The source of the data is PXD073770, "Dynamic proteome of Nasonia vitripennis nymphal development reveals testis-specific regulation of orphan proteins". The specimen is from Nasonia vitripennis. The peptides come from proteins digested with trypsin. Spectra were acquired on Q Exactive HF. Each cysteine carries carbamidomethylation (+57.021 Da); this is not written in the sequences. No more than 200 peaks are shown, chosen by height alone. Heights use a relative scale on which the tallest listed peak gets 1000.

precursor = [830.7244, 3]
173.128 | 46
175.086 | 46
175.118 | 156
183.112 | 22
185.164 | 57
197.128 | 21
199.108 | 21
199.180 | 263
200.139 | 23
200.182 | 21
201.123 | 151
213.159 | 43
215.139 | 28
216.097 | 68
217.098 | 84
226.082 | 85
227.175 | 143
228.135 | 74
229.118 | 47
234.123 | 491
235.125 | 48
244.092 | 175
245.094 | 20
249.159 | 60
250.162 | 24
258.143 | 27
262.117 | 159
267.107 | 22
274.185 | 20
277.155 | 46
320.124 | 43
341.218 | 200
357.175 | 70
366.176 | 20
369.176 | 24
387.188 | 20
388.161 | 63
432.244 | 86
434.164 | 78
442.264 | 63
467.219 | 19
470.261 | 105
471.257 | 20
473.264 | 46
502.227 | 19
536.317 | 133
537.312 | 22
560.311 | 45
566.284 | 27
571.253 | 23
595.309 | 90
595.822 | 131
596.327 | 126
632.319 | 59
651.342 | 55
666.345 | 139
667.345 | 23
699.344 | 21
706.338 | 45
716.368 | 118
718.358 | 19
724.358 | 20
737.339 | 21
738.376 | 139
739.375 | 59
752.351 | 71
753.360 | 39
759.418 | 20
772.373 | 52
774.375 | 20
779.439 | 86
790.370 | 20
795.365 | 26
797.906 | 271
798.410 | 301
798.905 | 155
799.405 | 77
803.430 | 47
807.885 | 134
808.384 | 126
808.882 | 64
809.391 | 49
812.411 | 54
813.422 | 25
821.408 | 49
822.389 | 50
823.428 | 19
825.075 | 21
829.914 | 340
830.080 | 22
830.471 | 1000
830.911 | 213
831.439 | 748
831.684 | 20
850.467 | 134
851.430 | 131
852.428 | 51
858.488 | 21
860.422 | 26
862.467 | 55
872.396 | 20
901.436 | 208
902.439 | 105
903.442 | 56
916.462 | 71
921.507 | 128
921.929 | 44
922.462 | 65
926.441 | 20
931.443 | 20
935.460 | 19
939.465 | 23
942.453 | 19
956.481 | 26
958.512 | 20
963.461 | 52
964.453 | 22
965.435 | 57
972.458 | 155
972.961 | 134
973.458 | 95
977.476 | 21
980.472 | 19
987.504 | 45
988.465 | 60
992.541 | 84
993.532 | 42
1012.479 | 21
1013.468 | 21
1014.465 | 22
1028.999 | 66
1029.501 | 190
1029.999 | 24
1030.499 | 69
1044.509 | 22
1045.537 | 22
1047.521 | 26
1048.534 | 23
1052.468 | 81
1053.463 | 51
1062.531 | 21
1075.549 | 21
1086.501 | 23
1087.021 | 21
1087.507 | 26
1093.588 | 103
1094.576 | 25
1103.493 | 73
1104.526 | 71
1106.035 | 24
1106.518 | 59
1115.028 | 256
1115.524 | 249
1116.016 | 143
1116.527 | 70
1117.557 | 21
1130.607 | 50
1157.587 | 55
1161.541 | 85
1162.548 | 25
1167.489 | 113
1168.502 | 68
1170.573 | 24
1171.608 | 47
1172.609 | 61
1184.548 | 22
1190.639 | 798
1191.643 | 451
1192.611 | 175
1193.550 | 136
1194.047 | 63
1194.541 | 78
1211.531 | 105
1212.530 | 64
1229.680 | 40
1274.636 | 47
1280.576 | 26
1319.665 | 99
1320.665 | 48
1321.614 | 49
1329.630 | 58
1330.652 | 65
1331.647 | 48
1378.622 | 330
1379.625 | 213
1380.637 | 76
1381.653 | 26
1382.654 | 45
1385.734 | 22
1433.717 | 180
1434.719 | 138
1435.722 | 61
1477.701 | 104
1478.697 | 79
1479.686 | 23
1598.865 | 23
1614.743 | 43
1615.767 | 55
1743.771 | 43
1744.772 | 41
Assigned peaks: [(175.118, "y1"), (274.185, "y2"), (536.317, "y4"), (651.342, "y5"), (738.376, "y6"), (901.436, "y7"), (1029.501, "y8"), (1321.614, "y10"), (1378.622, "y11"), (1477.701, "y12"), (1614.743, "y13"), (807.885, "y13^2"), (1743.771, "y14"), (872.396, "y14^2"), (921.929, "y15^2"), (972.458, "y16^2"), (1028.999, "y17^2"), (1086.501, "y18^2"), (1115.028, "y19^2"), (262.117, "b2"), (434.164, "b4"), (1013.468, "b9"), (795.365, "b14^2"), (1012.479, "y8-NH3"), (963.461, "y16-H2O^2"), (1106.035, "y19-H2O^2"), (1106.518, "y19-NH3^2"), (1280.576, "b12-H2O"), (234.123, "a2"), (320.124, "internal FGD"), (366.176, "internal VEH"), (387.188, "internal GDIT"), (235.125, "a2+i"), (739.375, "y6+i"), (808.384, "y13^2+i"), (808.882, "y13^2+2i"), (809.391, "y13^2+3i"), (902.439, "y7+i"), (903.442, "y7+2i"), (972.961, "y16^2+i"), (973.458, "y16^2+2i"), (1014.465, "b9+i"), (1030.499, "y8+i"), (1115.524, "y19^2+i"), (1116.016, "y19^2+2i"), (1116.527, "y19^2+3i"), (1379.625, "y11+i"), (1380.637, "y11+2i"), (1478.697, "y12+i"), (1744.772, "y14+i")]
Match: NFGDITVEHVGEYQYSDYVVR, probability 99%
Mods: none; Formula: C112H160N28O37; Monoisotopic mass: 2489.1499 Da; Bond coverage: 17 of 20; Neutral mass: 2489.151 Da